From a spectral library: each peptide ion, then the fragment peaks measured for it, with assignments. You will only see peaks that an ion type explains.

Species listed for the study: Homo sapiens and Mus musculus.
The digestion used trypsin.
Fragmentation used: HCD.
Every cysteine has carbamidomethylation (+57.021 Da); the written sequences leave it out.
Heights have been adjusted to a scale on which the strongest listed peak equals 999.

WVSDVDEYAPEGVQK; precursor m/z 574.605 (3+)
(129.102 587) (y1-H2O)
(130.087 194) (y1-NH3)
(136.076 999) (Imm-Y)
(147.113 371) (y1)
(159.092 188) (Imm-W)
(216.135 159) (y4++)
(258.144 103) (y2-NH3)
(329.182 397) (y6++)
(560.307 87) (y5)
(657.357 638) (y6)
(728.391 145) (y7)
(768.375 188) (y14++)
(831.360 132) (b7)
Est. probability: 0.99

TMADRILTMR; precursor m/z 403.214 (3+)
(112.087 28) (Imm-R-NH3)
(158.092 31) (y1-NH3)
(175.119 188) (y1)
(205.100 269) (a2)
(215.139 13) (internal-LT)
(233.095 37) (b2)
(289.133 18) (y2-NH3)
(306.160 17) (y2)
(343.173 22) (internal-ADR)
(386.727 21) (y6-NH3++)
(390.177 16) (y3-NH3)
(395.242 166) (y6++)
(407.207 65) (y3)
(452.755 70) (y7++)
(479.270 14) (y8-H2O++)
(479.763 26) (y8-NH3++)
(488.273 999) (y8++)
(520.291 61) (y4)
(553.793 370) (y9++)
(633.374 70) (y5)
(772.448 19) (y6-NH3)
(773.437 24) (a7)
(801.425 35) (b7)
(887.475 33) (y7-NH3)
(958.509 15) (y8-NH3)
Est. probability: 0.99

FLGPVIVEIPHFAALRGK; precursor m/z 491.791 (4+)
(110.071 168) (Imm-H)
(120.081 940) (Imm-F)
(127.087 225) (internal-GP-CO)
(129.102 78) (y1-H2O)
(130.087 49) (y1-NH3)
(147.113 95) (y1)
(155.081 411) (internal-GP)
(169.134 206) (internal-PV-CO)
(185.165 136) (internal-VI-CO)
(197.129 166) (internal-PV)
(201.122 118) (internal-VE-CO)
(207.125 76) (internal-PH-CO)
(213.160 151) (internal-VI)
(229.118 292) (internal-VE)
(233.165 481) (a2)
(235.119 340) (internal-PH)
(254.150 218) (internal-GPV)
(261.159 104) (b2)
(318.183 84) (b3)
(342.203 174) (internal-IVE)
(367.233 94) (internal-LGPV)
(450.264 340) (y8++)
(486.308 174) (a5)
(498.790 999) (y9++)
(514.304 261) (b5)
(544.358 81) (y5)
(549.670 39) (y15+++)
(555.332 190) (y10++)
(599.391 51) (a6)
(610.852 121) (y11-H2O++)
(615.393 211) (y6)
(619.854 269) (y11++)
(627.389 139) (b6)
(669.389 381) (y12++)
(725.932 197) (y13++)
(762.462 468) (y7)
(775.464 51) (y14++)
(899.518 142) (y8)
(979.553 44) (y9-NH3)
(996.573 698) (y9)
(1238.717 40) (y11)
Est. probability: 0.99

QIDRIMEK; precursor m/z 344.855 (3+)
(112.087 99) (Imm-R-NH3)
(129.102 836) (y1-H2O)
(130.086 713) (y1-NH3)
(147.112 732) (y1)
(214.155 97) (a2)
(225.123 111) (b2-NH3)
(233.095 59) (internal-ME-CO)
(248.137 208) (b4-H2O++)
(248.630 189) (b4-NH3++)
(258.145 400) (y2-H2O)
(261.090 77) (internal-ME)
(272.136 106) (internal-DR)
(276.155 211) (y2)
(304.681 123) (b5-H2O++)
(338.694 305) (y5++)
(338.851 999) (precursor-H2O+++)
(340.150 88) (b3-NH3)
(370.199 279) (b6-H2O++)
(385.220 94) (internal-IDR)
(387.202 73) (y6-H2O++)
(396.207 876) (y6++)
(407.197 239) (y3)
(434.721 272) (b7-H2O++)
(443.727 316) (b7++)
(452.748 149) (y7++)
(496.250 809) (b4-NH3)
(516.260 168) (internal-DRIM)
(520.279 56) (y4)
(530.275 106) (internal-RIME)
(609.335 281) (b5-NH3)
(739.392 69) (b6-H2O)
(740.378 157) (b6-NH3)
(791.404 68) (y6)
(869.422 133) (b7-NH3)
Est. probability: 0.99

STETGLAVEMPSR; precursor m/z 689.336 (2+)
(161.092 122) (a2)
(171.076 278) (b2-H2O)
(175.119 198) (y1)
(189.087 152) (b2)
(272.161 71) (internal-TGL)
(300.119 195) (b3-H2O)
(342.178 78) (y3-NH3)
(359.203 250) (y3)
(490.243 261) (y4)
(571.277 72) (b6-H2O)
(619.288 462) (y5)
(718.355 555) (y6)
(759.381 99) (b8)
(789.392 999) (y7)
(902.478 249) (y8)
(959.497 678) (y9)
(1060.546 494) (y10)
(1171.577 81) (y11-H2O)
(1189.587 151) (y11)
Est. probability: 0.99